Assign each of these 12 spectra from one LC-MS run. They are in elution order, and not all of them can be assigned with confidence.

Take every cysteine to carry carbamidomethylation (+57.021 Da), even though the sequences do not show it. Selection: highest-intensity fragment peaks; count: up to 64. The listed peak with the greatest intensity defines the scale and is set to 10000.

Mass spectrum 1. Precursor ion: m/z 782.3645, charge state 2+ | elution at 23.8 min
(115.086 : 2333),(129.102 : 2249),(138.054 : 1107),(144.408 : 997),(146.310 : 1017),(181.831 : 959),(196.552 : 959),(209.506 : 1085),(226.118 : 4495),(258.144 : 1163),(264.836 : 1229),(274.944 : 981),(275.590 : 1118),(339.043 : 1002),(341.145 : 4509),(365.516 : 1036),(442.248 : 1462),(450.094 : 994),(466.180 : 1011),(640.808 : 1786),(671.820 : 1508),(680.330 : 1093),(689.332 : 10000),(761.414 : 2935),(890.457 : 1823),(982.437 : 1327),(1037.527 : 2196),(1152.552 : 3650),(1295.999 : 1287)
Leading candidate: ADPQDFEGTEAQKK (high)
Modified residues: none; Error: -4.4 ppm
Fragment matches: 761.41 is y7, 890.46 is y8, 1037.53 is y9, 1152.55 is y10, 640.81 is y11(2+), 689.33 is y12(2+), 129.10 is y1-H2O, 680.33 is y12-H2O(2+), 226.12 is PQ internal, 341.15 is DPQ internal

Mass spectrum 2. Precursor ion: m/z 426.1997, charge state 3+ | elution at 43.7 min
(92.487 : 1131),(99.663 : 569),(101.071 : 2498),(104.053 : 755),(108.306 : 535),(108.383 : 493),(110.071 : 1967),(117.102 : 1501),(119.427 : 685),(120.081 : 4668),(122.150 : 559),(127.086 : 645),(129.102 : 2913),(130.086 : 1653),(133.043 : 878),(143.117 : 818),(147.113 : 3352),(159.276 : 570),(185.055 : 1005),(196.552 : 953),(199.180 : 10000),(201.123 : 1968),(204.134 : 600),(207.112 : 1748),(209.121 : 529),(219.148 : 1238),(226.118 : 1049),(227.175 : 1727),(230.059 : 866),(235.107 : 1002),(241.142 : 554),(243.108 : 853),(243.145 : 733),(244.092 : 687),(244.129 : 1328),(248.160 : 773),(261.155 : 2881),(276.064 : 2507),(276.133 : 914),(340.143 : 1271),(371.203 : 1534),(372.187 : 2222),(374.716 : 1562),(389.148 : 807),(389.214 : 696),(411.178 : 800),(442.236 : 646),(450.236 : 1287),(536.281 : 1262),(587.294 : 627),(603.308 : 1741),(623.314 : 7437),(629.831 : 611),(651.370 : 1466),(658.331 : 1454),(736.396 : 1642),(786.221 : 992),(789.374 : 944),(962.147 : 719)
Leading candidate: VCDLMAHMATK (high)
Modified residues: only the fixed ones; Error: -0.1 ppm
Fragment matches: 147.11 is y1, 248.16 is y2, 450.24 is y4, 587.29 is y5, 658.33 is y6, 789.37 is y7, 129.10 is y1-H2O, 130.09 is y1-NH3, 104.05 is imm(M), 110.07 is imm(H), 133.04 is imm(C(cam))

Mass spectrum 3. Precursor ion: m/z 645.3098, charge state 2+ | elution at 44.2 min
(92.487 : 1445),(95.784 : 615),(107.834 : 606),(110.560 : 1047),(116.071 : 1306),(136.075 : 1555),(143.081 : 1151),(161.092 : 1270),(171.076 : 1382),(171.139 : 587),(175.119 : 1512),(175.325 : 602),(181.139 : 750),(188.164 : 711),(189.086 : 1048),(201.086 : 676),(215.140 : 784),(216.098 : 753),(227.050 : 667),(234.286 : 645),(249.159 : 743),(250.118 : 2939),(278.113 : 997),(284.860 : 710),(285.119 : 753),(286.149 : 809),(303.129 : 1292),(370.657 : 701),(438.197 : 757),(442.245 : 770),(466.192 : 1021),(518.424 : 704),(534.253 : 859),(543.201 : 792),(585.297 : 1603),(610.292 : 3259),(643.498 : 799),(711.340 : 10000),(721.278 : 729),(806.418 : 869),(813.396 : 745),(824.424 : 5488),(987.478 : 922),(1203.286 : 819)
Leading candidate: STNYLTSGYQR (very high)
Modified residues: none; Error: +0.2 ppm
Fragment matches: 175.12 is y1, 610.29 is y5, 711.34 is y6, 824.42 is y7, 987.48 is y8, 189.09 is b2, 303.13 is b3, 466.19 is b4, 286.15 is y2-NH3, 806.42 is y7-H2O, 171.08 is b2-H2O, 285.12 is b3-H2O, 161.09 is a2, 438.20 is a4, 215.14 is LT internal, 216.10 is TN internal, 250.12 is NY-CO internal, 278.11 is NY internal, 136.08 is imm(Y)

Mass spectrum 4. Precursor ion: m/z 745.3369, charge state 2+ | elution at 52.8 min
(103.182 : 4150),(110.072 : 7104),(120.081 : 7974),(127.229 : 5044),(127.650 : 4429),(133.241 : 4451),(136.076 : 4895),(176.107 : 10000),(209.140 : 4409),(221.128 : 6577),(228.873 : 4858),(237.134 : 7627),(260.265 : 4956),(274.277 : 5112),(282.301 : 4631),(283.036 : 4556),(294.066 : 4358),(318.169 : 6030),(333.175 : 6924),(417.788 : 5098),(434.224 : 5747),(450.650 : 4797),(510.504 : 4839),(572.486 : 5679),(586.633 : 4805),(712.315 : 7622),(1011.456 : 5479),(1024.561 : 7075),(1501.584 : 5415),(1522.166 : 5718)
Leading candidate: FTTEAEVDYTADK (high)
Modified residues: none; Error: -1.9 ppm
Fragment matches: 333.18 is y3, 434.22 is y4, 712.32 is y6, 1011.46 is y9, 221.13 is a2, 120.08 is imm(F), 136.08 is imm(Y)

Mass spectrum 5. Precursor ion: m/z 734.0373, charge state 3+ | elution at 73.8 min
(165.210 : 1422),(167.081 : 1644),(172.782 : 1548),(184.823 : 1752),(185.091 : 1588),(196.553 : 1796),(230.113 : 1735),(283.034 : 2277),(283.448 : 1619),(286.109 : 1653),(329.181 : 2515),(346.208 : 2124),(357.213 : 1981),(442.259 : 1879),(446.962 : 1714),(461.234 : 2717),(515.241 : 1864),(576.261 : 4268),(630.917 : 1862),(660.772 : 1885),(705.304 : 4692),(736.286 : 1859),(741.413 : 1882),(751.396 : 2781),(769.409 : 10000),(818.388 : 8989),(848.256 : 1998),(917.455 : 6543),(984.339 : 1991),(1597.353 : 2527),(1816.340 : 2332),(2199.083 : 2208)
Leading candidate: KLDPDSIPSTTQVIEDDQAK (high)
Modified residues: none; Error: -0.3 ppm
Fragment matches: 346.21 is y3, 461.23 is y4, 576.26 is y5, 705.30 is y6, 818.39 is y7, 917.46 is y8, 357.21 is b3, 769.41 is b7, 329.18 is y3-NH3, 751.40 is b7-H2O, 741.41 is a7, 167.08 is PS-H2O internal, 185.09 is PS internal, 230.11 is TQ internal

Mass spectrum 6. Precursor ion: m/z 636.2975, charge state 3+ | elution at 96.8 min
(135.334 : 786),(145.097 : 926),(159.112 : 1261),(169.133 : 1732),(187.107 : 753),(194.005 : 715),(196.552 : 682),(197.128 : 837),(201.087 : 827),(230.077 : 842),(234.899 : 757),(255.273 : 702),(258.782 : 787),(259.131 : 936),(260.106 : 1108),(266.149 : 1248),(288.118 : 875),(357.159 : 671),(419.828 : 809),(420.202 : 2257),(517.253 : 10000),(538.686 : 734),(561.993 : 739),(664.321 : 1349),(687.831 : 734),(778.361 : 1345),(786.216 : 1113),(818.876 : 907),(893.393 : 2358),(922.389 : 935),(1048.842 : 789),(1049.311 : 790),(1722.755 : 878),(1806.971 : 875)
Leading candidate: VSPVCVAETADNFPGGMR (high)
Modified residues: only the fixed ones; Error: -0.3 ppm
Fragment matches: 420.20 is y4, 517.25 is y5, 259.13 is y5(2+), 664.32 is y6, 778.36 is y7, 893.39 is y8, 187.11 is b2, 266.15 is b3-H2O, 159.11 is a2, 169.13 is PV-CO internal, 197.13 is PV internal, 201.09 is AE internal, 230.08 is DN internal, 260.11 is VC internal, 288.12 is TAD internal, 357.16 is PVC internal

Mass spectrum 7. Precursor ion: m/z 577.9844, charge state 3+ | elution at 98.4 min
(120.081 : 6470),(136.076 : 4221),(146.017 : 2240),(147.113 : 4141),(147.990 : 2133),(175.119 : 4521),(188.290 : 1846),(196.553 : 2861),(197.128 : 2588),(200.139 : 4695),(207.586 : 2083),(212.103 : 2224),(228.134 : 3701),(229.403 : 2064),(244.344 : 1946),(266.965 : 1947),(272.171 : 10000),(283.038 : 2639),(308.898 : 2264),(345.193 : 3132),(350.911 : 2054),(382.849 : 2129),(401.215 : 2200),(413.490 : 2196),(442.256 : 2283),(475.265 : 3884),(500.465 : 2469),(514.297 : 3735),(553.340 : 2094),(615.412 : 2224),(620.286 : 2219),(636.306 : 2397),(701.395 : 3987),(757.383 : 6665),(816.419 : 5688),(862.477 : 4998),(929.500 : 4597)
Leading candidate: QLLHVDVGINELEPR (high)
Modified residues: none; Error: -0.1 ppm
Fragment matches: 175.12 is y1, 272.17 is y2, 401.22 is y3, 514.30 is y4, 757.38 is y6, 862.48 is b8, 475.27 is b4-NH3

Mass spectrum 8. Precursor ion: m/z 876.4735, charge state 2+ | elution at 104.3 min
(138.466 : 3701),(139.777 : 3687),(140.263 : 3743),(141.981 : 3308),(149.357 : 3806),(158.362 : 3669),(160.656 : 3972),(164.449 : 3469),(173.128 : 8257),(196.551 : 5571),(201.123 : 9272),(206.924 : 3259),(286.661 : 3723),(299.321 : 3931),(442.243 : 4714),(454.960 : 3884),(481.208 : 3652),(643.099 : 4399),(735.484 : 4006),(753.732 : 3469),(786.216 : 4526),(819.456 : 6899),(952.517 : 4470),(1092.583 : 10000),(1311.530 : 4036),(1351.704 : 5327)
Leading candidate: SLLSSATSSVGQSLTSVK (low)
Fragment matches: 819.46 is y8, 1092.58 is y11, 1351.70 is y14, 201.12 is b2, 173.13 is a2

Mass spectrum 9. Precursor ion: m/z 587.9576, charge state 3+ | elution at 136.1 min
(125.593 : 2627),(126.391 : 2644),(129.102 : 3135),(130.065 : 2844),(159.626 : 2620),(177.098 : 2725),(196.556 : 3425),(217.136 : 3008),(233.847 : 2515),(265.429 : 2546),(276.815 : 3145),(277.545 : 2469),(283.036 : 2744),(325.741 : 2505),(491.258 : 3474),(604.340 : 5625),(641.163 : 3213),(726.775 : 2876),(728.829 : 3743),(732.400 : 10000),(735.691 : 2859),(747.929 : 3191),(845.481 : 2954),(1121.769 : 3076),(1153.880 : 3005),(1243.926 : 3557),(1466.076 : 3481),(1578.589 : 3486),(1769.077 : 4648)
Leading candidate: ICDQWDVLGALTQSR (high)
Modified residues: only the fixed ones; Error: -0.3 ppm
Fragment matches: 491.26 is y4, 604.34 is y5, 732.40 is y7, 845.48 is y8

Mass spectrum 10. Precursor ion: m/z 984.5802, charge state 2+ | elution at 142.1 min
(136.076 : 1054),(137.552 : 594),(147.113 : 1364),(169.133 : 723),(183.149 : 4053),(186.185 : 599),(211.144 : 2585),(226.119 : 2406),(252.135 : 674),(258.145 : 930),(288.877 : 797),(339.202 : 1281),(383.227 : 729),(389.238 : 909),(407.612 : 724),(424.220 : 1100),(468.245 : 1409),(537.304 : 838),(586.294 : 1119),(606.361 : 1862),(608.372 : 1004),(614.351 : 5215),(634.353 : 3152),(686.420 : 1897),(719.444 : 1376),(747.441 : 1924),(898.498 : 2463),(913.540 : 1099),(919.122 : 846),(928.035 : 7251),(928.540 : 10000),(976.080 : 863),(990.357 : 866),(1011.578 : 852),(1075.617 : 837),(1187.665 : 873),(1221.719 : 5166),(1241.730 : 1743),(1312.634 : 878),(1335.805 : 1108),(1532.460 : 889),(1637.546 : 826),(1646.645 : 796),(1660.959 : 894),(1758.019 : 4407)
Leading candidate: LPPGPTALPLIGNLPQLEK (very high)
Modified residues: none; Error: +0.2 ppm
Fragment matches: 147.11 is y1, 389.24 is y3, 614.35 is y5, 898.50 is y8, 1011.58 is y9, 1221.72 is y11, 1660.96 is y16, 1758.02 is y17, 928.04 is y18(2+), 211.14 is b2, 634.35 is b7, 747.44 is b8, 1241.73 is b13, 258.15 is y2-H2O, 183.15 is a2, 606.36 is a7, 719.44 is a8, 226.12 is PQ internal, 252.14 is PPG internal, 339.20 is LPQ internal, 383.23 is PTAL internal, 424.22 is PGPTA internal, 468.25 is PQLE internal, 537.30 is PGPTAL internal, 608.37 is PLIGNL internal, 928.54 is y18(2+) isotope

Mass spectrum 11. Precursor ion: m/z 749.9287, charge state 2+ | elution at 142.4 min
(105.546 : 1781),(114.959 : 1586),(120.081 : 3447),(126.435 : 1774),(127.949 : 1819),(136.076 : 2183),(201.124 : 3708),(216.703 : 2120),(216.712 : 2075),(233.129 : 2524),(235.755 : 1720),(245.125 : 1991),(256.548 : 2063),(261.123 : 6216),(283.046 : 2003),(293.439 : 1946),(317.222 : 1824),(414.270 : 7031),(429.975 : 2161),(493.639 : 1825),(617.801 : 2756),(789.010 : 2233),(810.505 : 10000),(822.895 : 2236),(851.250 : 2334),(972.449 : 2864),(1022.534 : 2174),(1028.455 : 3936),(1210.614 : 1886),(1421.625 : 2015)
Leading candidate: DLSPYLPSVIPGLK (low)
Fragment matches: 317.22 is y3, 414.27 is y4, 810.51 is y8, 201.12 is a2, 136.08 is imm(Y)

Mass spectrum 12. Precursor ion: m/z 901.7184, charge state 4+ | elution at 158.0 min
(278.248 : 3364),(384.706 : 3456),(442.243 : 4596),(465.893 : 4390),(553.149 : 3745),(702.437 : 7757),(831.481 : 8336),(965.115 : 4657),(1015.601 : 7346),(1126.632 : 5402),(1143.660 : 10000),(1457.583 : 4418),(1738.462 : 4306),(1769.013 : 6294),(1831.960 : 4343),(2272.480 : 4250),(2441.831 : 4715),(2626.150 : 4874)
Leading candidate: LLMEADDATFEDTVHAFVSLAAIQIAEIDLLTK (low)
Fragment matches: 702.44 is y6, 831.48 is y7, 1015.60 is y9, 1143.66 is y10, 1126.63 is y10-NH3

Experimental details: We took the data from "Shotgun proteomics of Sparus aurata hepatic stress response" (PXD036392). Derived from Sparus aurata. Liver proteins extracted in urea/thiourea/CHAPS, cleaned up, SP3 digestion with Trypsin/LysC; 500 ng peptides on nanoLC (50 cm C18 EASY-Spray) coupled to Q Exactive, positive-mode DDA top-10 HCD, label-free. Experimental condition: material: liver; trial: overcrowding; time: 54 days. The protease used was trypsin. The peptides were measured on Q Exactive.